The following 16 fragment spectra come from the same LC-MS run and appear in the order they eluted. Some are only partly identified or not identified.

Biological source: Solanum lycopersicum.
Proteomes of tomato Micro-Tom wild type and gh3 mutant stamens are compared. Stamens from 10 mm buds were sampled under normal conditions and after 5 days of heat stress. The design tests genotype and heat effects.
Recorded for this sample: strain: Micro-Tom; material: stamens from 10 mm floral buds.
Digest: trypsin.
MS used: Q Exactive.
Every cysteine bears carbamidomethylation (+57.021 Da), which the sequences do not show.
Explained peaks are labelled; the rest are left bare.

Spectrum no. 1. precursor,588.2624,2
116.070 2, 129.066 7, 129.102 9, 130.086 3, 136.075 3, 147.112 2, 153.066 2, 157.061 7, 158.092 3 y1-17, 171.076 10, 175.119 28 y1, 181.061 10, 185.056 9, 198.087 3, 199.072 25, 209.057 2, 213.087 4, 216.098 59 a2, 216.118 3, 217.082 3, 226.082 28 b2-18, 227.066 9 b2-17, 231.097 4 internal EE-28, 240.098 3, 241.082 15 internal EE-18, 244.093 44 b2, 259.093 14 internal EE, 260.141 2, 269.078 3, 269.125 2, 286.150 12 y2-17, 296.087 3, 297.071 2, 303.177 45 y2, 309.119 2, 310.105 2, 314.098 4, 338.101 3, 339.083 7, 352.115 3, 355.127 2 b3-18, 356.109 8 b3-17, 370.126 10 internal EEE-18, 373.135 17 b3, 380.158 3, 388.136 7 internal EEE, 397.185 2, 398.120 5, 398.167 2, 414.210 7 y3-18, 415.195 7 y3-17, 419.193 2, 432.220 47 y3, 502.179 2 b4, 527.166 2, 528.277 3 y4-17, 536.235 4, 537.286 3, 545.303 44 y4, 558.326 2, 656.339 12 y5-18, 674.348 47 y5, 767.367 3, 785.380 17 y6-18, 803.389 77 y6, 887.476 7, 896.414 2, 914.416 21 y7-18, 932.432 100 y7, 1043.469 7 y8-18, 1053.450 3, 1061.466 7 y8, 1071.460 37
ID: NEEEEIEQR
Chance of being right: 0.99
Other candidates: nothing close

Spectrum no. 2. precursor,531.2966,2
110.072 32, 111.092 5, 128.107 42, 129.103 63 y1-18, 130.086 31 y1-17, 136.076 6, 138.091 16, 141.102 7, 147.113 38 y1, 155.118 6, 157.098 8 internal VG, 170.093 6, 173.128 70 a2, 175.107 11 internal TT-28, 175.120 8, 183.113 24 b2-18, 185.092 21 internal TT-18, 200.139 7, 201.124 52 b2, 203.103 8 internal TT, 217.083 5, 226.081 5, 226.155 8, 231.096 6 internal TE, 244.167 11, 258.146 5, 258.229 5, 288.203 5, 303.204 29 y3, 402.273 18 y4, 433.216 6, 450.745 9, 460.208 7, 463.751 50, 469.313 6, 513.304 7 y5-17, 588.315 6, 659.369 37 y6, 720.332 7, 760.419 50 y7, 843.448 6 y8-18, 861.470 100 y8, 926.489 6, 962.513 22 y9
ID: VTTTEQVGVK
Chance of being right: 0.99
Other candidates: nothing close

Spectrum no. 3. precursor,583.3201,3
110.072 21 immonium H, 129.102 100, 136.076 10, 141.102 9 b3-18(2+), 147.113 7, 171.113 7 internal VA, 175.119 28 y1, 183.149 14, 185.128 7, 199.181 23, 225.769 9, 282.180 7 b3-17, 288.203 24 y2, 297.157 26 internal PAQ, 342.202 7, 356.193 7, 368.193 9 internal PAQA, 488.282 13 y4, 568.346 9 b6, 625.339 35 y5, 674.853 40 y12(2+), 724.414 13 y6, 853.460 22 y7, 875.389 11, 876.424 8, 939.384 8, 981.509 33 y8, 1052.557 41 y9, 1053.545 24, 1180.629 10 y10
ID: KVATPAQAQEVHAELR
Chance of being right: 0.99
Other candidates: nothing close

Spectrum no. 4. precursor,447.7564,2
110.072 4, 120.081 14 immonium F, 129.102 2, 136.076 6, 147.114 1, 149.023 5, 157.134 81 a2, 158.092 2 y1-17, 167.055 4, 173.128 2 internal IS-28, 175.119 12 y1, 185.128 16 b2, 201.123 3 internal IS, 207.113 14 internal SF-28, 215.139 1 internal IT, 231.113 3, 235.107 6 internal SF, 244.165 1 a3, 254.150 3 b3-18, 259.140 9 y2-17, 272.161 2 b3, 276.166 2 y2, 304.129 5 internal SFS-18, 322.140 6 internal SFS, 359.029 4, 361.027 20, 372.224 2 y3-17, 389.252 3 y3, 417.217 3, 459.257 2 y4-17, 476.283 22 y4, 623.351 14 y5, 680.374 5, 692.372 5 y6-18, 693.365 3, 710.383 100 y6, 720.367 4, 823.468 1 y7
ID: AISFSITR
Chance of being right: 0.70
Other candidates: AISFSLTR, probability 0.30
These differ only by I and L, which have the same mass.

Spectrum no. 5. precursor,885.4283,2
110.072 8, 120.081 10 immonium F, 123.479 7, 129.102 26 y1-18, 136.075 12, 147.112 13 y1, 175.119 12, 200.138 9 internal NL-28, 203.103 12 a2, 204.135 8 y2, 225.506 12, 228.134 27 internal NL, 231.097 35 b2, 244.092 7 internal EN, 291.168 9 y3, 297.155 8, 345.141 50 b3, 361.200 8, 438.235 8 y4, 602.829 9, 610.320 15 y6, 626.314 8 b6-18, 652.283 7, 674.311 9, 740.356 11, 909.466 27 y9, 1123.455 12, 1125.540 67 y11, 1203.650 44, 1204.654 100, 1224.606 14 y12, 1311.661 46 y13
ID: TENLSVSEGLEATFSGK as its M+1 isotope
Chance of being right: 0.90
Other candidates: nothing close

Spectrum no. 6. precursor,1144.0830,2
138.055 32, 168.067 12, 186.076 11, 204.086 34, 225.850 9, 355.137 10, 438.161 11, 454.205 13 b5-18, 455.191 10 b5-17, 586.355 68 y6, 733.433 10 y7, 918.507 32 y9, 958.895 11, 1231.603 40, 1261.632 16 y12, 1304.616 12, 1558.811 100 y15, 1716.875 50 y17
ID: VGNNSVSAPSIEDVGQFPSLAAK
Chance of being right: 0.90
Other candidates: nothing close

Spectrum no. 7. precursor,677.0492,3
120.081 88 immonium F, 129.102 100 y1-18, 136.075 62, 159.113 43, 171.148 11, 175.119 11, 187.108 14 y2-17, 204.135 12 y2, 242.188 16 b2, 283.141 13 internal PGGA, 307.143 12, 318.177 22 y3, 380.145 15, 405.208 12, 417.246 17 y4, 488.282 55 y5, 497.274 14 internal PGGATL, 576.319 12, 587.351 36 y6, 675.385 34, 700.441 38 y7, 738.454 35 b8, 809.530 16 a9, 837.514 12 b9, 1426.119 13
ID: KIPGGATLVFDTELVAVNGK
Chance of being right: 0.90
Other candidates: nothing close

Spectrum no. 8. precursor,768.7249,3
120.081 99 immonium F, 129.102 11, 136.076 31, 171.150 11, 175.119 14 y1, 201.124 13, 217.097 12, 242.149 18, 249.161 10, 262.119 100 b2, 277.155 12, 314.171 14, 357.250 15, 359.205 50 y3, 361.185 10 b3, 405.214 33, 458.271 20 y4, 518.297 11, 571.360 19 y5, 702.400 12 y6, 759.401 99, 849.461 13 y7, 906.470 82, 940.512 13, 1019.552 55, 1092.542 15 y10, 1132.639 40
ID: FNVPLAHM(ox)ITAGADFMLVPSR as its M+1 isotope
Chance of being right: 0.90
Other candidates: nothing close

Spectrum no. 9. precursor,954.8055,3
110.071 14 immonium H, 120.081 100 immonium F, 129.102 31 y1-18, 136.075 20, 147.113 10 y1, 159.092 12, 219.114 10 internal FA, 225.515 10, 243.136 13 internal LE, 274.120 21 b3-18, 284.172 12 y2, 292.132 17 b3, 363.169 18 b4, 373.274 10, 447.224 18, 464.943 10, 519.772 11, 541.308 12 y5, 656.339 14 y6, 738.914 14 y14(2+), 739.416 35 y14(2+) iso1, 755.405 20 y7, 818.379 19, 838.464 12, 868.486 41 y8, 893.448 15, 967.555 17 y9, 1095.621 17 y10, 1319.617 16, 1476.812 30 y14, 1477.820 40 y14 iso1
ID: GSFAFLEVNDGSCPGNLQVIVDASVHK as its M+2 isotope
Chance of being right: 0.90
Other candidates: nothing close

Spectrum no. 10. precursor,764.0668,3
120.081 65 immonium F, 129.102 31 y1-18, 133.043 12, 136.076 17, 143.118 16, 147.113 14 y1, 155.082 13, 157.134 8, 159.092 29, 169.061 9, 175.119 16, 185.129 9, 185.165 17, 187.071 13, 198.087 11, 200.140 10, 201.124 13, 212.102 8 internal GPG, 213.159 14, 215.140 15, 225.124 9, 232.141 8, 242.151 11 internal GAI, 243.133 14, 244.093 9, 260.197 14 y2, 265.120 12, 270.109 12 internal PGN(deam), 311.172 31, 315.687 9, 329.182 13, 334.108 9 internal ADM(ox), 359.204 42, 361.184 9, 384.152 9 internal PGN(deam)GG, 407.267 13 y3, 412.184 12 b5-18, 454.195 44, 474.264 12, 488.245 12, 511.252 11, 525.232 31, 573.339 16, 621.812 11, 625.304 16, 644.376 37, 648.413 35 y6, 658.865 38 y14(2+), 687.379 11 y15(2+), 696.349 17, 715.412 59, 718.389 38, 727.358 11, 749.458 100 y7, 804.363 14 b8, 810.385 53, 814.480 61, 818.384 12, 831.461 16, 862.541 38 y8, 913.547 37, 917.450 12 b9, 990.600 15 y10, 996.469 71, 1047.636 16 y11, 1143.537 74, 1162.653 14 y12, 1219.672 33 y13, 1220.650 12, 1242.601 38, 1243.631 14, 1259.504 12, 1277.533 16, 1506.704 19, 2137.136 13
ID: SGVADM(ox)INLGPGN(deam)GGAITGALFLK
Chance of being right: 0.98
Other candidates: nothing close

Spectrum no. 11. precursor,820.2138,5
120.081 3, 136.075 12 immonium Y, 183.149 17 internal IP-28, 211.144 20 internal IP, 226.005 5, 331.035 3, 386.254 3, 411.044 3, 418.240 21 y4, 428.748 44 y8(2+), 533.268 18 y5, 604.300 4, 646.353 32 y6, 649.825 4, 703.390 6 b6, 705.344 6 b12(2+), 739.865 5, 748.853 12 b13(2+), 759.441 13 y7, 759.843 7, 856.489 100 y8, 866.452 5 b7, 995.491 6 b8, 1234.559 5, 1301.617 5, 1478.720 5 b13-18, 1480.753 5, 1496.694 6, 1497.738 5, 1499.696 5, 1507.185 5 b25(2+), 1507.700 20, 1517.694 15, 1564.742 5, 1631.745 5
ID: TTLHHLYETQGQSPWYDNLCRPVTDLIPLIDSGVR as its M+2 isotope
Chance of being right: 0.75
Other candidates: TTLHHLYETQGQSPWYDN(deam)LCRPVTDLIPLIDSGVR as its M+1 isotope, probability 0.15
The extra dalton could be deamidation or an isotope peak.

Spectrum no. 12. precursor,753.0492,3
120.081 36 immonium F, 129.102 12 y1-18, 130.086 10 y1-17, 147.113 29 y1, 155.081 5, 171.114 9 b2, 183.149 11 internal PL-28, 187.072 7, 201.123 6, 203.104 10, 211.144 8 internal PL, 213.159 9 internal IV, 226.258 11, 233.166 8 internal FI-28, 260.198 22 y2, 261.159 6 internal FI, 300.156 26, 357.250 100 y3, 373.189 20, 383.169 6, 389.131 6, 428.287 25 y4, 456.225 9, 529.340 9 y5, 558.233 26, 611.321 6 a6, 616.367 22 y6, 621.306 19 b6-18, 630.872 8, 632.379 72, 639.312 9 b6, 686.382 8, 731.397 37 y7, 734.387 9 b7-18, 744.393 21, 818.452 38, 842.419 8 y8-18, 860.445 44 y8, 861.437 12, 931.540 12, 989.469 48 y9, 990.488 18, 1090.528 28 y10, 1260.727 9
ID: IGSFSFIVSDLTEEDSTAPLK as its M+1 isotope
Chance of being right: 0.99
Other candidates: nothing close

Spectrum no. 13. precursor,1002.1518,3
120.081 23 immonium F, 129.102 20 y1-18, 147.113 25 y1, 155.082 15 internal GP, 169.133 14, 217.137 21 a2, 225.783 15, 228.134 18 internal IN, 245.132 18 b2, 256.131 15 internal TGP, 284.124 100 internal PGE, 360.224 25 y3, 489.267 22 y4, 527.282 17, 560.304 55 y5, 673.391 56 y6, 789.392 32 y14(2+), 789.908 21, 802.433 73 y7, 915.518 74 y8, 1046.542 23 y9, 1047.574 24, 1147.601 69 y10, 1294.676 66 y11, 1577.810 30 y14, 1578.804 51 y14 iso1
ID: LMEGDNTGPINIGNPGEFTMLELAENVK as its M+1 isotope
Chance of being right: 0.70
Other candidates: LMEGDN(deam)TGPINIGNPGEFTMLELAENVK, probability 0.05; LMEGDNTGPIN(deam)IGNPGEFTMLELAENVK, probability 0.05; LMEGDNTGPINIGN(deam)PGEFTMLELAENVK, probability 0.05
The extra dalton could be deamidation or an isotope peak.

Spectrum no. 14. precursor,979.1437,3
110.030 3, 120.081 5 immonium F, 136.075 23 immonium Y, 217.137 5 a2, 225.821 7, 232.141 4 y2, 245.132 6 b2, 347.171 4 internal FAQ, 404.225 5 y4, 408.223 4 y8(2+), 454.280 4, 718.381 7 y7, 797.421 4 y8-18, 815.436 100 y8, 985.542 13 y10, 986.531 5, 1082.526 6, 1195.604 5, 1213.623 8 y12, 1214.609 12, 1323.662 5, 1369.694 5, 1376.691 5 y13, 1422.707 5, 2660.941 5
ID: LMFAQFSELVNDYYNNGLPSNLTAGR as its M+1 isotope
Chance of being right: 0.85
Other candidates: nothing close

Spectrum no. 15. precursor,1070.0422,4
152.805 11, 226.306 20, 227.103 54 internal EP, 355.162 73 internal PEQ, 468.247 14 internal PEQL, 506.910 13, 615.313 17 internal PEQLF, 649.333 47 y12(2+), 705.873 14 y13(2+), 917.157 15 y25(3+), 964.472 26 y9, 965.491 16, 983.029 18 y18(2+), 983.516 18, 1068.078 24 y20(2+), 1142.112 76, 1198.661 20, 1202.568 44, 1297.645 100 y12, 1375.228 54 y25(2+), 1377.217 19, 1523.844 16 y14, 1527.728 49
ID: LGGAGLDVFEN(deam)EPEVPEQLFGLENVVLLPHVGSGTEETRK
Chance of being right: 0.30
Other candidates: LGGAGLDVFENEPEVPEQLFGLENVVLLPHVGSGTEETRK as its M+1 isotope, probability 0.10; LGGAGLDVFENEPEVPEQLFGLEN(deam)VVLLPHVGSGTEETRK, probability 0.05

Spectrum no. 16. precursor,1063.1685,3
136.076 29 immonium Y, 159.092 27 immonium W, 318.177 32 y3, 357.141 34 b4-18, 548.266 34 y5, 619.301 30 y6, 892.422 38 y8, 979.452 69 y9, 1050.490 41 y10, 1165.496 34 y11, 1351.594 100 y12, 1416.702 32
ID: SDATFPLRPMWLYGSIWDASSWATENGK as its M+1 isotope
Chance of being right: 0.90
Other candidates: nothing close